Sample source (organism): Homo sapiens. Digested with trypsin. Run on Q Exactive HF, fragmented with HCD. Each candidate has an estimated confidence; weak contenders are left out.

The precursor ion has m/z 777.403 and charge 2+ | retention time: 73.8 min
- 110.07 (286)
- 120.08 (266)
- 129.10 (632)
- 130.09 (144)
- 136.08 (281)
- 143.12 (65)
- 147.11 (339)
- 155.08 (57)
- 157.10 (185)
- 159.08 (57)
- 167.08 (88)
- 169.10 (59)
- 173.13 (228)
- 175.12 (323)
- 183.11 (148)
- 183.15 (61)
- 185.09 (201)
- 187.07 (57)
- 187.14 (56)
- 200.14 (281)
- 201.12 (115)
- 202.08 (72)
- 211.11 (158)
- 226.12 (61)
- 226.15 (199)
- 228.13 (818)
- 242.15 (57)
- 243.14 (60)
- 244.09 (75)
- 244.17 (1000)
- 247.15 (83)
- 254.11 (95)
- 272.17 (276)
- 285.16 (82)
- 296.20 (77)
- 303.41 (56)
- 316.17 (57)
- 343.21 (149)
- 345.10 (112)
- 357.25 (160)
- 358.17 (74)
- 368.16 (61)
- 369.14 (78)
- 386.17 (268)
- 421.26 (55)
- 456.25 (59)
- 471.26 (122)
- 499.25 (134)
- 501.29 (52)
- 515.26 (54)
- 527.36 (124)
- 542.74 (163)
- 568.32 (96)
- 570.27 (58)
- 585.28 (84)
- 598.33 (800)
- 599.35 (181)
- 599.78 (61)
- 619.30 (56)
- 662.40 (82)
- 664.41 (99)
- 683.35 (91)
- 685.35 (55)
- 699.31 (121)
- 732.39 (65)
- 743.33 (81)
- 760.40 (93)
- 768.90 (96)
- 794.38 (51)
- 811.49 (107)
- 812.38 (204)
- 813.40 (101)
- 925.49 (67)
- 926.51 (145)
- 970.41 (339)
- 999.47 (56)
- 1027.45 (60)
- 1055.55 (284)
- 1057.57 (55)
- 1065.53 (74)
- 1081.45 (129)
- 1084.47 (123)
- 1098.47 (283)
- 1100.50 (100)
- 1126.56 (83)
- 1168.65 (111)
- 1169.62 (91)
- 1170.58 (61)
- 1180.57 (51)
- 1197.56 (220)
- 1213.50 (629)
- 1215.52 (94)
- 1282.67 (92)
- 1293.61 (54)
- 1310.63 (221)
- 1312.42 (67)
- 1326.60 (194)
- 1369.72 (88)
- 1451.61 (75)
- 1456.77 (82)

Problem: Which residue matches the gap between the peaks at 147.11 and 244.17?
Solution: The peaks are 97.06 apart, matching proline (P) with residue mass 97.05.

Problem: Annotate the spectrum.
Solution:
147.11	y1
244.17	y2
357.25	y3
527.36	y5
664.41	y6
811.49	y7
926.51	y8
1055.55	y9
1168.65	y10
1282.67	y11
1369.72	y12
685.35	y12(2+)
1456.77	y13
185.09	b2
386.17	b4
499.25	b5
743.33	b7
1027.45	b9
1084.47	b10
542.74	b10(2+)
1197.56	b11
1310.63	b12
129.10	y1-H2O
130.09	y1-NH3
226.15	y2-H2O
167.08	b2-H2O
254.11	b3-H2O
368.16	b4-H2O
369.14	b4-NH3
1293.61	b12-NH3
157.10	a2
358.17	a4
768.90	p-NH3(2+)
421.26	internal HGLL
110.07	imm. H
120.08	imm. F

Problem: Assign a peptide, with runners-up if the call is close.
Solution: PSSNIEDFHGLLPK
Confidence: 0.99

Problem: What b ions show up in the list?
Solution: b2, b4, b5, b7, b9, b10, b11 and b12.

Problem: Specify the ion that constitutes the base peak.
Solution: The m/z 244.17 peak is y2, meaning the last 2 residues (PK), charge 1+.

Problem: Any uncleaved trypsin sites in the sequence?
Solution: It has none.

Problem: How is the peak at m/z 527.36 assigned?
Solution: The signal at m/z 527.36 is annotated y5: the last 5 residues (GLLPK), charge 1+.